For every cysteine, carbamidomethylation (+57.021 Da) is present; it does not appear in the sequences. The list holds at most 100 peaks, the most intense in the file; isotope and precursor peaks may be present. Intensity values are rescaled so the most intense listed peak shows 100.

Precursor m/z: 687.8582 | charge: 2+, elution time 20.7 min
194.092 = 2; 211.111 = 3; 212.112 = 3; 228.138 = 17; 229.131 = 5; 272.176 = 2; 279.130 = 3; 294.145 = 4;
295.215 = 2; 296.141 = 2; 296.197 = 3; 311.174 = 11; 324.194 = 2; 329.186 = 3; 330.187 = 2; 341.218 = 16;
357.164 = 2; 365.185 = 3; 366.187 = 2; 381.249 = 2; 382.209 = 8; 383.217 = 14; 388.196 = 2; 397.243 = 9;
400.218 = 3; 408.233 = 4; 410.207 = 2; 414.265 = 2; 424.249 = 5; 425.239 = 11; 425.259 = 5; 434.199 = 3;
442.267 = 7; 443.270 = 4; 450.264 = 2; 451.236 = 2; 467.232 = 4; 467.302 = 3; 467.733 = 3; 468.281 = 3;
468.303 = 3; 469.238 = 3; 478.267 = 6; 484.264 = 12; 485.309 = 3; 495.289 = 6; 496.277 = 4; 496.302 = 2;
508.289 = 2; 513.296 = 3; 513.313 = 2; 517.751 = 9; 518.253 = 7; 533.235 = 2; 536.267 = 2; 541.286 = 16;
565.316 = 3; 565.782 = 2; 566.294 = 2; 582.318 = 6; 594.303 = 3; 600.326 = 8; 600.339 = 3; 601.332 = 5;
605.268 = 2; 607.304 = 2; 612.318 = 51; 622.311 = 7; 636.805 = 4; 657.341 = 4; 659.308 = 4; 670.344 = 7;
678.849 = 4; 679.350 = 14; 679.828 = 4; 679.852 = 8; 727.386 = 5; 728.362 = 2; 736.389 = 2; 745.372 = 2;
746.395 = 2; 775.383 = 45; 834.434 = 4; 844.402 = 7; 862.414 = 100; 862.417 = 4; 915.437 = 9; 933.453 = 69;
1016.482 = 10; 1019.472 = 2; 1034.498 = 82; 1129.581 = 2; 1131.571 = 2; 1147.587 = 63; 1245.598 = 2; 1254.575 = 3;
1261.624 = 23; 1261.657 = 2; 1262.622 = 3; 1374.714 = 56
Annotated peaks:
383.217 y3
484.264 y4
541.286 y5
612.318 y6
775.383 y7
388.196 y7++
862.417 y8
933.453 y9
467.232 y9++
1034.498 y10
517.751 y10++
1147.587 y11
1261.624 y12
228.138 b2
341.218 b3
442.267 b4
513.296 b5
600.339 b6
834.434 b8
1129.581 b11
229.131 y2-NH3
594.303 y6-H2O
844.402 y8-H2O
915.437 y9-H2O
1016.482 y10-H2O
565.782 y11-NH3++
622.311 y12-H2O++
211.111 b2-NH3
324.194 b3-NH3
424.249 b4-H2O
425.239 b4-NH3
495.289 b5-H2O
496.277 b5-NH3
582.318 b6-H2O
485.309 a5
678.849 precursor-H2O++
679.350 precursor-NH3++
1374.714 precursor
400.218 internal NLTA
443.270 b4 iso1
467.733 y9++ iso1
518.253 y10++ iso1
679.852 precursor-NH3++ iso1
1262.622 y12 iso1
Call: LNLTASYAGTHAR
P(correct): 0.99
Mods: none; Backbone bonds with an ion: 11 of 12; Taxon: Caulobacter vibrioides; Observed mass: 1373.702 Da; Residues the ladder does not order: A12-R13

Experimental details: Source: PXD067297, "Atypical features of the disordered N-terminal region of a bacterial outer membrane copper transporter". Source organism: Caulobacter vibrioides NA1000. Sample conditions: strain: NA1000; medium: PYE. Proteolytic enzyme: trypsin. Spectra were acquired on timsTOF Pro.